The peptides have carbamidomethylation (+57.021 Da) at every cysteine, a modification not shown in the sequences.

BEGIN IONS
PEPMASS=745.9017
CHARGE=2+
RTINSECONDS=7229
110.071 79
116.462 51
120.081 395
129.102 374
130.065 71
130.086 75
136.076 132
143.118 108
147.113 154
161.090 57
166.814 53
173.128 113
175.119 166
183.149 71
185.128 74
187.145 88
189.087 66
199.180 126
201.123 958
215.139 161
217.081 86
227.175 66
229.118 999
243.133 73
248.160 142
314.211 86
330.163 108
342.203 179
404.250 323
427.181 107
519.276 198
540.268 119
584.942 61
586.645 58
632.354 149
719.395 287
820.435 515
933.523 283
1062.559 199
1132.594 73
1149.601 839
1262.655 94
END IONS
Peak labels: 147.113 is y1 +K, 248.160 is y2 +T, 404.250 is y4 +GV, 519.276 is y5 +D, 632.354 is y6 +L, 719.395 is y7 +S, 820.435 is y8 +T, 933.523 is y9 +L, 1062.559 is y10 +E, 1149.601 is y11 +S, 229.118 is b2 +DL, 342.203 is b3 +I, 129.102 is y1-18, 130.086 is y1-17, 540.268 is b5-18, 201.123 is a2, 314.211 is a3, 161.090 is internal-TS-28, 187.145 is internal-LT-28, 189.087 is internal-TS, 199.180 is internal-LI-28, 215.139 is internal-LT, 217.081 is internal-SE, 227.175 is internal-LI, 243.133 is internal-EL, 330.163 is internal-ISE
ID: DLISELTSLDGVTK
Confidence: 0.99
Alternative assignments: none close
PTMs: none
Chemical formula: C64H111N15O25
Calculated monoisotopic mass: 1489.7876 Da
Precursor mass error: +0.9 ppm
Matched intensity: 80%
Bonds covered: 11 of 13
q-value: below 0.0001
Protein's organism: Bacillus atrophaeus
Order not shown by the fragments: D1-L2, G11-V12

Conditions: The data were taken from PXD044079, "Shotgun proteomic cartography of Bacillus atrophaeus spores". The analysed material came from Bacillus atrophaeus ATCC 9372. Recorded for this sample: strain: ATCC 9372; material: spores; extract: SDS-PAGE single band, trypsin digest. The digest was prepared with trypsin. The mass spectrometer was Q Exactive HF.